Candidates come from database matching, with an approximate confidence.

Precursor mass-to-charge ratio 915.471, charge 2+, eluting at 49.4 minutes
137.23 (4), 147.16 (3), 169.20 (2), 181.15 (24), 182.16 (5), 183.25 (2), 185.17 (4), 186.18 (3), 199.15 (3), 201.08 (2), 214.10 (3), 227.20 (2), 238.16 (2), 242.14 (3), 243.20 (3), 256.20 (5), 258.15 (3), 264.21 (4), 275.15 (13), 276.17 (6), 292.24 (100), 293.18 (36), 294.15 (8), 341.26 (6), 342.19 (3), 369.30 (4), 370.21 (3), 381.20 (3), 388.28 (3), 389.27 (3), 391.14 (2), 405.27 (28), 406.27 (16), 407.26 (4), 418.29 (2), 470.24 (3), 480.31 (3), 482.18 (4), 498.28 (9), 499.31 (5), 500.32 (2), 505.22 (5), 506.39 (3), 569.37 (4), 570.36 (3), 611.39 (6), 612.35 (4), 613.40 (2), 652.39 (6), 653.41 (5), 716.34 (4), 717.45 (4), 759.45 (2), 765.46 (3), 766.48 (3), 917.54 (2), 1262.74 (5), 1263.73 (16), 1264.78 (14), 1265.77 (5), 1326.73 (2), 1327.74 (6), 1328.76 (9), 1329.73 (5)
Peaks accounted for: 147.16 [y1], 264.21 [a2], 275.15 [b2-NH3], 292.24 [b2], 381.20 [y3], 388.28 [b3-NH3], 405.27 [b3], 482.18 [y4], 569.37 [y5], 716.34 [y6], 759.45 [b7], 1326.73 [y12]
Ranking:
* YQIVPSALEIFSTSM[+15.9949]K - 0.99
PTMs: oxidation on M15
Chemical formula: C83H132N18O26S
Monoisotopic mass: 1828.9281 Da
Intensity explained: 37%
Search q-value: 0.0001
Source protein: Hexamerin 70a (Hex70a, A0A8U0WQF3)
Protein positions: 399-414
Neutral mass: 1828.927 Da

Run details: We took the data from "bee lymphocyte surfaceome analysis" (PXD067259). Material from Apis mellifera was analysed. Sample conditions: material: hemocytes; extract: cell-surface tryptic shaving peptides. Digestion of the proteins employed trypsin. MS/MS on Orbitrap Exploris 240, fragmentation by HCD. Fragment masses are of low resolution, good to about 0.5 m/z.